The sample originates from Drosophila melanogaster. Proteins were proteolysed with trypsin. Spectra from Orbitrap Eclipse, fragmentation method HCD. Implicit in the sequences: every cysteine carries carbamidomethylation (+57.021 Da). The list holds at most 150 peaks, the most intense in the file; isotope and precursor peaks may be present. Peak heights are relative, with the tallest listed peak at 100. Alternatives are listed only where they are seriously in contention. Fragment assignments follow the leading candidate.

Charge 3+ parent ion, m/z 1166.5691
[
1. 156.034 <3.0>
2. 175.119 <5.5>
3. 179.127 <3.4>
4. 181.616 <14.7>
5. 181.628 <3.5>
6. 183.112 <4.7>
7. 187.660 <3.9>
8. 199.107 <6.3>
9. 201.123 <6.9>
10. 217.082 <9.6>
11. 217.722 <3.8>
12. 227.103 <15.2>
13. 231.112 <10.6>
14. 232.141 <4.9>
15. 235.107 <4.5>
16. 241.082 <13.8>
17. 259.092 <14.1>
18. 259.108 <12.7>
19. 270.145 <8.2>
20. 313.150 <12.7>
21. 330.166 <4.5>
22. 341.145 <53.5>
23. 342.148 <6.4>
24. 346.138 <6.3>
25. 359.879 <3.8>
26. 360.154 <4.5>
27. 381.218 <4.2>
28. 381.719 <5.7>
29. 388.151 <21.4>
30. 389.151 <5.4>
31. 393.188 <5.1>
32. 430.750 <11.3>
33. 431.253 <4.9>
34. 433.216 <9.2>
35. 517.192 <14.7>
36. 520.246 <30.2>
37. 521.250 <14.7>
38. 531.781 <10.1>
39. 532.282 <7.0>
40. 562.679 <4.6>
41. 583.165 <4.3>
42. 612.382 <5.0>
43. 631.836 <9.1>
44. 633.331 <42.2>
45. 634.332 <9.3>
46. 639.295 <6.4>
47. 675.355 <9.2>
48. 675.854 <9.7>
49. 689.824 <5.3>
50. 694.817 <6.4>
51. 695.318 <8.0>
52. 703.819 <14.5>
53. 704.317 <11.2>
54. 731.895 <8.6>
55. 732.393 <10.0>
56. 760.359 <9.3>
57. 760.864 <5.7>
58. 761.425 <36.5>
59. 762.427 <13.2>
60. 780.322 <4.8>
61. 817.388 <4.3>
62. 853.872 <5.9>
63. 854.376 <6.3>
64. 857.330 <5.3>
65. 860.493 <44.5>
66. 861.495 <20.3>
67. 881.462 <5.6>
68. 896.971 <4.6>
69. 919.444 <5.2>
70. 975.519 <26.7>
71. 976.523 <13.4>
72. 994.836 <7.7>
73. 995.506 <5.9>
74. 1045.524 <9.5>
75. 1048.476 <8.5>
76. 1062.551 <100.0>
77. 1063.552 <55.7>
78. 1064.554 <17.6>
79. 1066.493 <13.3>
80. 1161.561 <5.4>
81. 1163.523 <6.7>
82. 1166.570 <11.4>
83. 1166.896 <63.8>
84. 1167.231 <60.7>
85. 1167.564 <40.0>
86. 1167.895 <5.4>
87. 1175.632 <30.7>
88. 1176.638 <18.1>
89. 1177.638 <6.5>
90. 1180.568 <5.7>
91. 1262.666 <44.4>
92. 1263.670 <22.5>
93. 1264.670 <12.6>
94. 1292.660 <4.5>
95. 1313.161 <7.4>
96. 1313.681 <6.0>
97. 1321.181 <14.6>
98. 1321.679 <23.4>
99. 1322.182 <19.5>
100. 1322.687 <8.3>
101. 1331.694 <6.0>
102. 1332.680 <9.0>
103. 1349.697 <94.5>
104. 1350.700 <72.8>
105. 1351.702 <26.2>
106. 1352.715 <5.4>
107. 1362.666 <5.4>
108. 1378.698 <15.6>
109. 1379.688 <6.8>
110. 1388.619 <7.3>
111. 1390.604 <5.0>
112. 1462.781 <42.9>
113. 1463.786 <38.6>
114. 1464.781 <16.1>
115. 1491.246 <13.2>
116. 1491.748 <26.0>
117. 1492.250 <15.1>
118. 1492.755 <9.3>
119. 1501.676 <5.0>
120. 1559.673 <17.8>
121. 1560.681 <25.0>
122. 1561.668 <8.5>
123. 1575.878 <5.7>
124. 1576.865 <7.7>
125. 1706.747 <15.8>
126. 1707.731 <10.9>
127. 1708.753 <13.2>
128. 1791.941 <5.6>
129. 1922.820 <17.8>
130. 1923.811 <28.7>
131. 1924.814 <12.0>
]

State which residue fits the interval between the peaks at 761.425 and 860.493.
Observed 99.068, residue mass 99.068, matched to valine (V).

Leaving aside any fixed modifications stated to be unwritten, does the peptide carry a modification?
Yes. To report: cyclisation to pyroglutamate on the N-terminus.

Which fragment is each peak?
175.119 [y1 +R] | 232.141 [y2 +G] | 433.216 [y4 +NS] | 520.246 [y5 +S] | 633.331 [y6 +L] | 761.425 [y7 +K] | 381.218 [y7^2+] | 860.493 [y8 +V] | 430.750 [y8^2+] | 975.519 [y9 +D] | 1062.551 [y10 +S] | 531.781 [y10^2+] | 1175.632 [y11 +I] | 1262.666 [y12 +S] | 631.836 [y12^2+] | 1349.697 [y13 +S] | 675.355 [y13^2+] | 1462.781 [y14 +I] | 731.895 [y14^2+] | 1575.878 [y15 +I] | 1791.941 [y17 +SE] | 1321.181 [y24^2+] | 1491.246 [y27^2+ +PEN] | 259.108 [b2 +(-17.03)-QF] | 388.151 [b3 +E] | 517.192 [b4 +E] | 857.330 [b7 +PEN] | 1559.673 [b13] | 1706.747 [b14 +F] | 853.872 [b14^2+] | 1922.820 [b16 +SE] | 1045.524 [y10-NH3] | 1331.694 [y13-H2O] | 1332.680 [y13-NH3] | 231.112 [a2] | 360.154 [a3] | 1166.570 [precursor^3+] | 183.112 [internal-IS-H2O] | 199.107 [internal-PT] | 201.123 [internal-IS] | 217.082 [internal-SE] | 227.103 [internal-EP] | 235.107 [internal-SF] | 241.082 [internal-EE-H2O] | 259.092 [internal-EE] | 313.150 [internal-NPT] | 330.166 [internal-SEI] | 341.145 [internal-PEN] | 342.148 [internal-PEN isotope] | 389.151 [b3 isotope] | 431.253 [y8^2+ isotope] | 521.250 [y5 isotope] | 532.282 [y10^2+ isotope] | 634.332 [y6 isotope] | 675.854 [y13^2+ isotope] | 732.393 [y14^2+ isotope] | 762.427 [y7 isotope] | 854.376 [b14^2+ isotope] | 861.495 [y8 isotope] | 976.523 [y9 isotope] | 1063.552 [y10 isotope] | 1064.554 [y10 2nd isotope] | 1176.638 [y11 isotope] | 1177.638 [y11 2nd isotope] | 1263.670 [y12 isotope] | 1264.670 [y12 2nd isotope] | 1321.679 [y24^2+ isotope] | 1322.182 [y24^2+ 2nd isotope] | 1322.687 [y24^2+ 3rd isotope] | 1350.700 [y13 isotope] | 1351.702 [y13 2nd isotope] | 1352.715 [y13 3rd isotope] | 1463.786 [y14 isotope] | 1464.781 [y14 2nd isotope] | 1491.748 [y27^2+ isotope] | 1492.250 [y27^2+ 2nd isotope] | 1492.755 [y27^2+ 3rd isotope] | 1560.681 [b13 isotope] | 1923.811 [b16 isotope] | 1924.814 [b16 2nd isotope]

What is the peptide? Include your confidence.
1. (-17.03)-QFEEPENPTNRSFFSEIISSISDVKLSNSGR (high, 99%)

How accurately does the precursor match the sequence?
Compared with the calculated m/z (1166.5655), the error amounts to +3.1 ppm.